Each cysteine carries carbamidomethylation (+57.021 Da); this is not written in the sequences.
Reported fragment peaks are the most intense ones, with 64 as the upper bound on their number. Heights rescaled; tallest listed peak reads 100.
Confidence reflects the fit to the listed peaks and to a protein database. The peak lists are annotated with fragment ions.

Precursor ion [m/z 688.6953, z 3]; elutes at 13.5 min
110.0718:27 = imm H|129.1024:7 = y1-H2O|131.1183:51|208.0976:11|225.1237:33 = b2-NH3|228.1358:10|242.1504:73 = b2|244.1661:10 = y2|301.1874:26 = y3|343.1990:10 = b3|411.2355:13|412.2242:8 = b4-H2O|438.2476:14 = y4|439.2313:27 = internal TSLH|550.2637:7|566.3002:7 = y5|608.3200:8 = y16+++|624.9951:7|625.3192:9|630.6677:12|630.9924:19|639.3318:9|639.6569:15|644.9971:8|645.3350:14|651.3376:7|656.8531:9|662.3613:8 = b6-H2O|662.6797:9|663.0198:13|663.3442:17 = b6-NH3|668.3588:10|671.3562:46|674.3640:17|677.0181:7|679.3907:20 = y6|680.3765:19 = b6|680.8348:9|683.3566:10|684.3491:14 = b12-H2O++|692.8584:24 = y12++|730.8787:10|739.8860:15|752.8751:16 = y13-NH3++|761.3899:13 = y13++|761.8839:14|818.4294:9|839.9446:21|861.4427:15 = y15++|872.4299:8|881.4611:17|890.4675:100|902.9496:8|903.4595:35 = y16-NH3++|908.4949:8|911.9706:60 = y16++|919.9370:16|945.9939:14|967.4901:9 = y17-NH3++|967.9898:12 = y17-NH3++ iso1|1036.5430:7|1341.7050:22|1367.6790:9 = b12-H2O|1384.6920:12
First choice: LQTSLHPAHQ(deam)DRLQHGPK - tentative

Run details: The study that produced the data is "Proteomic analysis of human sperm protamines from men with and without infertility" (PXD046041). Sample organism: Homo sapiens. Experimental condition: material: sperm; extract: acid-extracted protamines, gel bands of protamine 1 and 2. Proteins were proteolysed with trypsin. The data come from Orbitrap Fusion Lumos.